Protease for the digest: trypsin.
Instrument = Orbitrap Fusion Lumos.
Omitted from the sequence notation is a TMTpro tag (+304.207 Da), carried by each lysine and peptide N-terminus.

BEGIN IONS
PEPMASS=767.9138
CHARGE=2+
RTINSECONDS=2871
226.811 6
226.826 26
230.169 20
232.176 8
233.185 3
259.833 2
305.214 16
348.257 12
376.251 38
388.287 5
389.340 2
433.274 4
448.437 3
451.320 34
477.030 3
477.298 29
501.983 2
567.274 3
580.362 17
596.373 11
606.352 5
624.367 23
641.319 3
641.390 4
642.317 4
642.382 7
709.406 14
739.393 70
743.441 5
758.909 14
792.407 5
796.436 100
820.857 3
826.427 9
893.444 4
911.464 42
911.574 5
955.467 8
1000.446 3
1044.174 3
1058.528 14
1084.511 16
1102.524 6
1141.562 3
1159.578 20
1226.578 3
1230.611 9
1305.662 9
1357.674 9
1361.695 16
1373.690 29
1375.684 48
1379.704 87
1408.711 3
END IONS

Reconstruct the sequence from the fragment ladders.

Charge 2+ and m/z 767.9138 put the neutral mass of the precursor at 1533.813 Da.

Series: y; read from: C-terminus; start: water plus a proton (19.018):
y1 451.320: +432.302 = K(+304.21)
y2 580.362: +129.042 = E
y3 709.406: +129.044 = E
y4 796.436: +87.030 = S
y5 911.464: +115.028 = a mass that would fit D
y6 1058.528: +147.064 = F
y7 1159.578: +101.050 = T
From the end of the y ladder to the whole peptide (MH+): 375.24 = A with the terminal +304.21

b ladder from the N-terminus, baseline proton = 1.007:
b1 376.251: +375.244 = A with the terminal +304.21
b2 477.298: +101.047 = T
b3 624.367: +147.069 = F
b4 739.393: +115.026 = a mass that would fit D
b5 826.427: +87.034 = S
b6 955.467: +129.040 = E
b7 1084.511: +129.044 = E
Gap from the last b ion to MH+ - H2O: 432.30 = K(+304.21)

The steps fix ATF{115.026}SEEK, where a mass stands for residues that they leave open.

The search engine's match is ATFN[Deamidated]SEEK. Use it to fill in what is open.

115.026 = N[Deamidated] (calculated 115.027)
The peptide's calculated mass is 1533.817 Da.

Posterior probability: 99%
Fragment assignments: [(796.436, "y4+"), (739.393, "b4+"), (911.464, "y5+"), (376.251, "b1+"), (451.320, "y1+"), (477.298, "b2+"), (624.367, "b3+"), (1159.578, "y7+"), (580.362, "y2+"), (1084.511, "b7+"), (305.214, "tag ion"), (758.909, "precursor-H2O++"), (1058.528, "y6+"), (709.406, "y3+"), (348.257, "a1+"), (596.373, "a3+"), (826.427, "b5+"), (955.467, "b6+"), (606.352, "b3-H2O+"), (893.444, "y5-H2O+"), (1141.562, "y7-H2O+")]